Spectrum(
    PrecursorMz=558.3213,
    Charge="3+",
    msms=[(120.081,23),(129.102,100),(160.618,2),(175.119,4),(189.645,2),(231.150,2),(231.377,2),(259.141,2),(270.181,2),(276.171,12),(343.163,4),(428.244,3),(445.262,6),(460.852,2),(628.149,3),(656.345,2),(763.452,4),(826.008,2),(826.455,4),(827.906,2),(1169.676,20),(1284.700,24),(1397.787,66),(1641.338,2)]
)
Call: FKLDNLVAVLDRNR 90%
Intensity explained: 59%
Cleavages seen: 6 of 13
From protein: Ribulose-phosphate 3-epimerase protein with N-terminal transketolase domain (tktA, A0A060HR90)
Protein positions: 199-212
Species: Nitrososphaera viennensis
Annotation: imm(F) at 120.081, y1 at 175.119, b2-NH3 at 259.141, int. VAV at 270.181, b2 at 276.171, int. LDN at 343.163, y3 at 445.262, y5-NH3 at 656.345, y13²⁺ at 763.452, y7-NH3 at 826.455, y10 at 1169.676, y11 at 1284.700, y12 at 1397.787

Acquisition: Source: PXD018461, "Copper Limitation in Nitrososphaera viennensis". This sample is of Nitrososphaera viennensis EN76 origin. Sample details: strain: EN76; material: cells; treatment: copper limitation (TETA chelator); time: 13 days; extract: TRIzol protein extract. The peptides result from digestion with trypsin. The instrument used was Q Exactive Plus. Fragments with a clear isotope pattern were recalculated as singly charged ions.